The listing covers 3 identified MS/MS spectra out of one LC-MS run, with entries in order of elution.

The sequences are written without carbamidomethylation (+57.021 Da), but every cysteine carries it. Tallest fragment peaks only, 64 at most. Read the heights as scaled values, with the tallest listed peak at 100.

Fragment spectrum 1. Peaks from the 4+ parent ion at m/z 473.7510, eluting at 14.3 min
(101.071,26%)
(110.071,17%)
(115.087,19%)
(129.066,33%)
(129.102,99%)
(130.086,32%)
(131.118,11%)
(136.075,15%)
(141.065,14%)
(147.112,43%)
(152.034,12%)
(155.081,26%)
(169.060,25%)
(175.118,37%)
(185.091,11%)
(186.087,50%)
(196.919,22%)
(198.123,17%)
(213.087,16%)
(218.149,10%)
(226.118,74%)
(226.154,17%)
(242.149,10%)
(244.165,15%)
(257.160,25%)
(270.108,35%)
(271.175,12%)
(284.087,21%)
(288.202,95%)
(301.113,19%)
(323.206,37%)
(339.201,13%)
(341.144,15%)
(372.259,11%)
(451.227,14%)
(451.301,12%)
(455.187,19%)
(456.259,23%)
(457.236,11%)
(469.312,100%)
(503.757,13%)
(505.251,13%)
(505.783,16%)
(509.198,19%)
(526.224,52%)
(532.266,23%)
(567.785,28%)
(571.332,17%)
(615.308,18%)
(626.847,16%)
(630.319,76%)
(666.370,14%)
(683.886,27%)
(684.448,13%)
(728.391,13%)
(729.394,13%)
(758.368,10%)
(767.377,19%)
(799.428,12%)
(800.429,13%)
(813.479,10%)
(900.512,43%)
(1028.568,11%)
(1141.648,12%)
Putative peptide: GQDPGAPQLQSESKPPKK
Estimated probability: 0.99
Modifications: none
Calculated mass: 1890.9799 Da
Intensity explained: 56%
Backbone bonds with an ion: 11 of 17
Stretches of unproven order: G1-Q2, P4-G5, P7-Q8, E12-K14, P16-K17
Ion assignments: 101.071 -> Imm-Q, 129.102 -> y1-H2O+, 130.086 -> y1-NH3+, 147.112 -> y1+, 169.060 -> b2-NH3+, 186.087 -> b2+, 226.118 -> int. PGA, 270.108 -> int. DPG, 284.087 -> b3-NH3+, 301.113 -> b3+, 323.206 -> int. KPP, 339.201 -> int. PQL, 341.144 -> int. QDP, 372.259 -> y3+, 451.227 -> int. PGAPQ, 451.301 -> y4-H2O+, 455.187 -> b5+, 456.259 -> y12+++, 457.236 -> int. QLQS, 469.312 -> y4+, 505.783 -> y9-H2O++, 509.198 -> b6-NH3+, 526.224 -> b6+, 571.332 -> y10++, 626.847 -> y11-NH3++, 683.886 -> y12++, 813.479 -> y7+, 900.512 -> y8+, 1028.568 -> y9+, 1141.648 -> y10+

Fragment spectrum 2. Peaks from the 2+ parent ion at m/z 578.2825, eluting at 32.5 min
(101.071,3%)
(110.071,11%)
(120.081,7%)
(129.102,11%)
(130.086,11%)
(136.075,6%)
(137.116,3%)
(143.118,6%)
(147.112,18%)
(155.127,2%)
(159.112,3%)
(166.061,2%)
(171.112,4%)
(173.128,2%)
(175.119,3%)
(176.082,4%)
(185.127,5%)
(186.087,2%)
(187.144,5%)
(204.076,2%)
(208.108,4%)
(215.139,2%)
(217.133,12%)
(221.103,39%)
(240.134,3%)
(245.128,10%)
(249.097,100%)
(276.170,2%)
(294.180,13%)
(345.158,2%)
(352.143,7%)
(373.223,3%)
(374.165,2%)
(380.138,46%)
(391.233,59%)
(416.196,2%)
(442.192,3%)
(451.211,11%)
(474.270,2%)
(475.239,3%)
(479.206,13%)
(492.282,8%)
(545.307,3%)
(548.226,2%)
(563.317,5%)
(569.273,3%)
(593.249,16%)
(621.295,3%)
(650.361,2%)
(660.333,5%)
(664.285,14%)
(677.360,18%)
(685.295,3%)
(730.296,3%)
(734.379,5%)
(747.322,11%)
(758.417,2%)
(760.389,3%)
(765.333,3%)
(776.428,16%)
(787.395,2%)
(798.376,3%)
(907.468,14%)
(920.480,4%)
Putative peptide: (-17.03)-QHMVNATPFK
Estimated probability: 0.99
Modifications: cyclisation to pyroglutamate on the N-terminus
Calculated mass: 1154.5543 Da
Intensity explained: 84%
Backbone bonds with an ion: 8 of 9
Stretches of unproven order: Q1-H2
Ion assignments: 101.071 -> Imm-Q, 110.071 -> Imm-H, 120.081 -> Imm-F, 129.102 -> y1-H2O+, 130.086 -> y1-NH3+, 147.112 -> y1+, 186.087 -> int. NA, 217.133 -> int. PF-CO, 221.103 -> a2+, 245.128 -> int. PF, 249.097 -> b2+, 276.170 -> y2-H2O+, 294.180 -> y2+, 345.158 -> int. MVN, 352.143 -> a3+, 373.223 -> y3-H2O+, 374.165 -> b7-H2O++, 380.138 -> b3+, 391.233 -> y3+, 416.196 -> int. MVNA, 451.211 -> a4+, 474.270 -> y4-H2O+, 479.206 -> b4+, 492.282 -> y4+, 545.307 -> y5-H2O+, 563.317 -> y5+, 569.273 -> parent-H2O++, 593.249 -> b5+, 660.333 -> y6-NH3+, 664.285 -> b6+, 677.360 -> y6+, 747.322 -> b7-H2O+, 758.417 -> y7-H2O+, 765.333 -> b7+, 776.428 -> y7+, 907.468 -> y8+

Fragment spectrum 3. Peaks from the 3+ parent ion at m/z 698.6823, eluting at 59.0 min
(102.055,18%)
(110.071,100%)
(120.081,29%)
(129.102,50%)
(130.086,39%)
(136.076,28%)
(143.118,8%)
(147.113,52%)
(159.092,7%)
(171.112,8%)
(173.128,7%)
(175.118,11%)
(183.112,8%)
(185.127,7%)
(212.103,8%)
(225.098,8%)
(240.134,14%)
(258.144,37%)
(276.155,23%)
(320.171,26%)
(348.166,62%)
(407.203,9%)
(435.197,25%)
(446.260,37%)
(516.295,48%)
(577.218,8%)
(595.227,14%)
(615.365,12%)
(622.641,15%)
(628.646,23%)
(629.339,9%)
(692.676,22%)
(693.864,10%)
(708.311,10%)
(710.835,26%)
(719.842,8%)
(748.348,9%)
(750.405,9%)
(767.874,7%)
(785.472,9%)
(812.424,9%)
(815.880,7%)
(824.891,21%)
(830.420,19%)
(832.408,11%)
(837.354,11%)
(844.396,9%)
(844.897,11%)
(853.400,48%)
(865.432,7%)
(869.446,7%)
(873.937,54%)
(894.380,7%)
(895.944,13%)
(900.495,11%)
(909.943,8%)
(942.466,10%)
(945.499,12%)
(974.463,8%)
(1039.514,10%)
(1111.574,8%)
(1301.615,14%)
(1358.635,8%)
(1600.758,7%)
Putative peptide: (-17.03)-QVHSCLEGLREQLDGLEK
Estimated probability: 0.99
Modifications: cyclisation to pyroglutamate on the N-terminus
Calculated mass: 2093.0212 Da
Intensity explained: 72%
Backbone bonds with an ion: 12 of 17
Stretches of unproven order: Q1-V2, L9-Q12, L13-D14
Ion assignments: 102.055 -> Imm-E, 110.071 -> Imm-H, 129.102 -> y1-H2O+, 130.086 -> y1-NH3+, 143.118 -> int. GL-CO, 147.113 -> y1+, 171.112 -> int. GL, 183.112 -> a2+, 225.098 -> int. HS, 258.144 -> y2-H2O+, 276.155 -> y2+, 320.171 -> a3+, 348.166 -> b3+, 407.203 -> a4+, 435.197 -> b4+, 446.260 -> y4+, 577.218 -> b5-H2O+, 595.227 -> b5+, 628.646 -> y16+++, 629.339 -> y11++, 692.676 -> parent-H2O+++, 693.864 -> y12++, 708.311 -> b6+, 710.835 -> b12++, 750.405 -> y13++, 815.880 -> b14-H2O++, 824.891 -> b14++, 830.420 -> y14++, 837.354 -> b7+, 844.396 -> b15-H2O++, 844.897 -> b15-H2O++ 13C, 853.400 -> b15++, 873.937 -> y15++, 894.380 -> b8+, 909.943 -> b16++, 942.466 -> y16++, 974.463 -> b17++

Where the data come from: Biological source: Homo sapiens. Conditions of this sample: strain: HEK293; material: cells; extract: total proteome; method: SILAC labelling; fraction: 01. Protease: trypsin. Fragmented using HCD.